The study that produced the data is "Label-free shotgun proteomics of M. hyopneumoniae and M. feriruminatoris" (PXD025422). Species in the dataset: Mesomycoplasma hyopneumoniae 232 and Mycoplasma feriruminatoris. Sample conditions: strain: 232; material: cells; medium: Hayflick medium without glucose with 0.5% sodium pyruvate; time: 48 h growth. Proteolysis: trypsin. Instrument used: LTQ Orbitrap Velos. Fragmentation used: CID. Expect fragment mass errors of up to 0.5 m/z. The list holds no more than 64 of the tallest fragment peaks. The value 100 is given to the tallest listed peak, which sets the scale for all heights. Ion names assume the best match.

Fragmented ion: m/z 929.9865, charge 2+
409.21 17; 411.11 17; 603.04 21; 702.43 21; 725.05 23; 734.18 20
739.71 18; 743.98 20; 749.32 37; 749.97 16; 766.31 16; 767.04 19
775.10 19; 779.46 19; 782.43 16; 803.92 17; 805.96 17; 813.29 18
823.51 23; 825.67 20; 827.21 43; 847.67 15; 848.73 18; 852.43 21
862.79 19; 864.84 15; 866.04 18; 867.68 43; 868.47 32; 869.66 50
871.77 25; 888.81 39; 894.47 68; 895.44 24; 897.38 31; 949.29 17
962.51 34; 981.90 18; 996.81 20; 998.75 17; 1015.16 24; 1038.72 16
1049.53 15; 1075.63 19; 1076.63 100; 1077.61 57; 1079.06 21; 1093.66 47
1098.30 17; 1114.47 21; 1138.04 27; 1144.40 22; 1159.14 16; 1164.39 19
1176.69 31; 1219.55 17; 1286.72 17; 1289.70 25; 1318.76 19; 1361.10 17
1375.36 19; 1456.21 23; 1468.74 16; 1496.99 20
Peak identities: 702.43 -> y6, 962.51 -> y8 +FL, 1076.63 -> y9 +N, 1289.70 -> y11 +NV, 848.73 -> y14++ +NYE, 897.38 -> b7, 1286.72 -> b10 +FLE, 766.31 -> b6-NH3, 1077.61 -> y9 M+1
Call: YNYENVNFLEILLSK
P(correct): 0.90
PTMs: none
Elemental formula: C87H131N19O26
Bonds covered: 6 of 14
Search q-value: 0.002
Protein: Phenylalanine--tRNA ligase beta subunit (pheT, Q601U6)
Species: Mesomycoplasma hyopneumoniae
Observed mass: 1857.958 Da
Residues the ladder does not order: N2-E4, N5-V6, F8-L9, I11-K15